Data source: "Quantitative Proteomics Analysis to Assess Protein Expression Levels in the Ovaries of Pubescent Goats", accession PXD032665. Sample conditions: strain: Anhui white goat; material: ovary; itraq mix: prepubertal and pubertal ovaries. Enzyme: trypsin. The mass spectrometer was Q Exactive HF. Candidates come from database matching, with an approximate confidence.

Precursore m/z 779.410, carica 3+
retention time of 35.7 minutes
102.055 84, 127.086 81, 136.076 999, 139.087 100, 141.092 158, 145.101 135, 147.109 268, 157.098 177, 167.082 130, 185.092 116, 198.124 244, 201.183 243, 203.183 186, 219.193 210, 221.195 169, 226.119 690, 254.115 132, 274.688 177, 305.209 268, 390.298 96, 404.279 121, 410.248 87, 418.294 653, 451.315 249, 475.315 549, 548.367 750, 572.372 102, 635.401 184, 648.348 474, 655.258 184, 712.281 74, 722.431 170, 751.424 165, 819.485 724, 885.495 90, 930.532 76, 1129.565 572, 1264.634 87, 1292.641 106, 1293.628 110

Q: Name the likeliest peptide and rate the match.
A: [iTRAQ8plex]-LGPPSEEDYPQPSSPK[iTRAQ8plex] [0.99]

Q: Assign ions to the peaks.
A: y1 = 451.315, y2 = 548.367, y2^2 = 274.688, y3 = 635.401, y4 = 722.431, y5 = 819.485, y5^2 = 410.248, b1 = 418.294, b2 = 475.315, b3 = 572.372, b6 = 885.495, b8 = 1129.565, b9 = 1292.641, a1 = 390.298, a9 = 1264.634, internal-PS-28 = 157.098, internal-PS-18 = 167.082, internal-PS = 185.092, internal-PQ-28 = 198.124, internal-PQ = 226.119, internal-PPSEED = 655.258, Imm-E = 102.055, Imm-Y = 136.076, tag ion = 305.209

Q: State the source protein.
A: Serpin family F member 2 (SERPINF2, A0A452FN83), residues 461 to 476 (shared; other genes: 1).

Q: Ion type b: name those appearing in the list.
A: b1, b2, b3, b6, b8 and b9.

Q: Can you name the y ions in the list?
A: y1, y2, y3, y4 and y5.